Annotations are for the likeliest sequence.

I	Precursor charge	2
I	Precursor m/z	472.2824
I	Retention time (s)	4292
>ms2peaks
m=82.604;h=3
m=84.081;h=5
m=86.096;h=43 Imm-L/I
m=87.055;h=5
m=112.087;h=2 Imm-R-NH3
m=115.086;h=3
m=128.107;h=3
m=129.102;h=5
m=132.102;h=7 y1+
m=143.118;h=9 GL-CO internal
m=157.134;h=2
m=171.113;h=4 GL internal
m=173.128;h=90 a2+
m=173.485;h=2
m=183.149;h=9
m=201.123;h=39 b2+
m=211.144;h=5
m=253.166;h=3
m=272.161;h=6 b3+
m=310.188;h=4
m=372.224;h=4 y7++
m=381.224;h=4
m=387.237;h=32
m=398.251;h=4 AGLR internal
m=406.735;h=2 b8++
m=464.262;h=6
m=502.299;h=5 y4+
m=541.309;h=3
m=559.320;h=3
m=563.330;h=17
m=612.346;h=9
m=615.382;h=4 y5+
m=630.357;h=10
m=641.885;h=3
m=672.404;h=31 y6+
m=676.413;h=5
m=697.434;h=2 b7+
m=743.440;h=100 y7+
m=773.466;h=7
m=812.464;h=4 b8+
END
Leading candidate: SLAGLRVDL (confidence 99%)
Modified residues: none | Precursor mass error: +0.4 ppm | Share of listed intensity explained: 71% | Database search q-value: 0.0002 | Protein: Nuclear factor erythroid 2-related factor 3 (NFE2L3, Q9Y4A8) | Residues: 22-30 | Species: Homo sapiens | Order taken from the database: S1-L2, R6-V7

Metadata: In terms of species, the sample is from Homo sapiens. Recorded for this sample: run type: fraction series; strain: SK-N-MC expressing HLA-A*02:01; material: cells; health: Ewing sarcoma; treatment: interferon gamma; dose: 100 IU/mL; time: 24 h; extract: HLA class I peptides (bb7.2 immunoprecipitation); fraction: 5. Measurement was carried out with no protease digestion. Instrument: Orbitrap Fusion (fragmentation by HCD).